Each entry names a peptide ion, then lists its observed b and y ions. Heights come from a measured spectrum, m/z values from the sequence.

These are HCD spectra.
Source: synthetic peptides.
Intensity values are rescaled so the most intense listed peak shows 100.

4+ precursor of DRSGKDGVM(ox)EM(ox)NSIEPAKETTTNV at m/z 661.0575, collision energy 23
ion at 118.086, 18 = y(1) / ion at 232.129, 31 = y(2) / ion at 272.135, 3 = b(2) / ion at 333.177, 6 = y(3) / ion at 416.189, 4 = b(4) /
ion at 451.524, 6 = b(12)^3 / ion at 480.535, 83 = b(13)^3 / ion at 480.753, 55 = y(9)^2 / ion at 518.229, 9 = b(14)^3 / ion at 544.284, 4 = b(5) /
ion at 545.275, 6 = y(10)^2 / ion at 561.243, 16 = b(15)^3 / ion at 619.761, 6 = b(11)^2 / ion at 676.782, 26 = b(12)^2 / ion at 702.986, 3 = b(19)^3 /
ion at 720.298, 97 = b(13)^2 / ion at 736.668, 9 = b(20)^3 / ion at 770.351, 9 = b(21)^3 / ion at 776.840, 69 = b(14)^2 / ion at 804.034, 16 = b(22)^3 /
ion at 841.361, 100 = b(15)^2 / ion at 842.048, 32 = b(23)^3 / ion at 925.406, 11 = b(17)^2 / ion at 960.500, 67 = y(9) / ion at 1089.542, 18 = y(10)

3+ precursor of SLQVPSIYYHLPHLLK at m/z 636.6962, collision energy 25
ion at 147.113, 1 = y(1) / ion at 201.123, 15 = b(2) / ion at 260.197, 2 = y(2) / ion at 329.182, 22 = b(3) / ion at 373.281, 1 = y(3) /
ion at 428.250, 8 = b(4) / ion at 510.803, 1 = y(8)^2 / ion at 592.335, 1 = y(9)^2 / ion at 607.393, 5 = y(5) / ion at 648.877, 1 = y(10)^2 /
ion at 692.393, 2 = y(11)^2 / ion at 720.477, 2 = y(6) / ion at 740.919, 100 = y(12)^2 / ion at 790.453, 35 = y(13)^2 / ion at 824.946, 1 = b(14)^2 /
ion at 854.483, 27 = y(14)^2 / ion at 857.536, 2 = y(7) / ion at 1020.599, 2 = y(8) / ion at 1183.662, 2 = y(9) / ion at 1480.831, 2 = y(12)

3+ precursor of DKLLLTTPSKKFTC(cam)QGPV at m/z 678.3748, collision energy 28
ion at 118.086, 2 = y(1) / ion at 215.139, 96 = y(2) / ion at 244.129, 53 = b(2) / ion at 272.160, 32 = y(3) / ion at 357.213, 45 = b(3) /
ion at 400.219, 6 = y(4) / ion at 470.297, 28 = b(4) / ion at 560.250, 7 = y(5) / ion at 583.381, 14 = b(5) / ion at 613.379, 2 = b(11)^2 /
ion at 624.824, 31 = y(11)^2 / ion at 661.297, 6 = y(6) / ion at 675.348, 15 = y(12)^2 / ion at 684.429, 9 = b(6) / ion at 686.914, 3 = b(12)^2 /
ion at 725.872, 28 = y(13)^2 / ion at 737.437, 6 = b(13)^2 / ion at 782.414, 60 = y(14)^2 / ion at 785.477, 11 = b(7) / ion at 817.453, 7 = b(14)^2 /
ion at 838.956, 100 = y(15)^2 / ion at 881.482, 14 = b(15)^2 / ion at 895.498, 100 = y(16)^2 / ion at 909.993, 29 = b(16)^2 / ion at 936.461, 7 = y(8) /
ion at 1248.641, 14 = y(11) / ion at 1349.688, 5 = y(12)

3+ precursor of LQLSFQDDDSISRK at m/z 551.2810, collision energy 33
ion at 147.113, 4 = y(1) / ion at 242.150, 100 = b(2) / ion at 252.169, 2 = y(4)^2 / ion at 295.685, 7 = y(5)^2 / ion at 303.214, 5 = y(2) /
ion at 353.198, 6 = y(6)^2 / ion at 355.234, 9 = b(3) / ion at 390.246, 31 = y(3) / ion at 410.712, 6 = y(7)^2 / ion at 442.266, 3 = b(4) /
ion at 468.225, 7 = y(8)^2 / ion at 503.330, 14 = y(4) / ion at 532.254, 30 = y(9)^2 / ion at 589.334, 2 = b(5) / ion at 590.362, 41 = y(5) /
ion at 605.789, 57 = y(10)^2 / ion at 649.305, 83 = y(11)^2 / ion at 705.389, 31 = y(6) / ion at 705.847, 91 = y(12)^2 / ion at 753.365, 3 = b(13)^2 /
ion at 769.876, 7 = y(13)^2 / ion at 820.416, 29 = y(7) / ion at 935.443, 62 = y(8) / ion at 1063.501, 27 = y(9) / ion at 1210.570, 10 = y(10) /
ion at 1297.602, 8 = y(11)

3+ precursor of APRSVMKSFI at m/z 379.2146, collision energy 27
ion at 132.102, 19 = y(1) / ion at 169.097, 1 = b(2) / ion at 206.619, 2 = b(4)^2 / ion at 279.170, 10 = y(2) / ion at 325.198, 3 = b(3) /
ion at 366.202, 2 = y(3) / ion at 385.721, 2 = b(7)^2 / ion at 412.230, 4 = b(4) / ion at 429.237, 10 = b(8)^2 / ion at 484.273, 7 = y(8)^2 /
ion at 494.297, 12 = y(4) / ion at 502.771, 17 = b(9)^2 / ion at 511.299, 18 = b(5) / ion at 532.800, 100 = y(9)^2 / ion at 625.338, 18 = y(5) /
ion at 642.339, 12 = b(6) / ion at 770.434, 8 = b(7)

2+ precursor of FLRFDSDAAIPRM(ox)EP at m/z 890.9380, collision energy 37
ion at 116.071, 16 = y(1) / ion at 261.160, 16 = b(2) / ion at 417.261, 25 = b(3) / ion at 645.302, 7 = y(5) / ion at 679.356, 56 = b(5) /
ion at 695.367, 33 = b(12)^2 / ion at 881.415, 100 = b(7) / ion at 900.461, 9 = y(8) / ion at 952.452, 15 = b(8) / ion at 1023.489, 57 = b(9) /
ion at 1102.520, 6 = y(10) / ion at 1136.573, 48 = b(10)

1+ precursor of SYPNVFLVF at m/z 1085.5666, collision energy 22
ion at 265.155, 2 = y(2) / ion at 462.198, 4 = b(4) / ion at 525.307, 9 = y(4) / ion at 561.267, 40 = b(5) / ion at 624.376, 3 = y(5) /
ion at 708.335, 44 = b(6) / ion at 821.419, 78 = b(7) / ion at 835.471, 93 = y(7) / ion at 920.488, 100 = b(8)

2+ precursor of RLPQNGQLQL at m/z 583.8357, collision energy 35
ion at 132.102, 10 = y(1) / ion at 260.160, 8 = y(2) / ion at 270.192, 37 = b(2) / ion at 305.177, 7 = b(5)^2 / ion at 333.688, 19 = b(6)^2 /
ion at 373.245, 2 = y(3) / ion at 397.717, 8 = b(7)^2 / ion at 454.259, 8 = b(8)^2 / ion at 495.304, 28 = b(4) / ion at 518.288, 5 = b(9)^2 /
ion at 609.347, 22 = b(5) / ion at 666.368, 19 = b(6) / ion at 794.427, 100 = b(7) / ion at 907.511, 40 = b(8) / ion at 1035.569, 8 = b(9)

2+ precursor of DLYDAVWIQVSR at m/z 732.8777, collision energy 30
ion at 175.119, 5 = y(1) / ion at 229.118, 25 = b(2) / ion at 262.151, 10 = y(2) / ion at 361.219, 9 = y(3) / ion at 392.182, 7 = b(3) /
ion at 394.724, 1 = y(6)^2 / ion at 489.278, 23 = y(4) / ion at 507.209, 11 = b(4) / ion at 578.246, 20 = b(5) / ion at 602.362, 31 = y(5) /
ion at 677.314, 7 = b(6) / ion at 788.441, 100 = y(6) / ion at 863.393, 4 = b(7) / ion at 887.510, 44 = y(7) / ion at 958.547, 26 = y(8) /
ion at 976.477, 1 = b(8) / ion at 1073.574, 40 = y(9) / ion at 1236.637, 17 = y(10)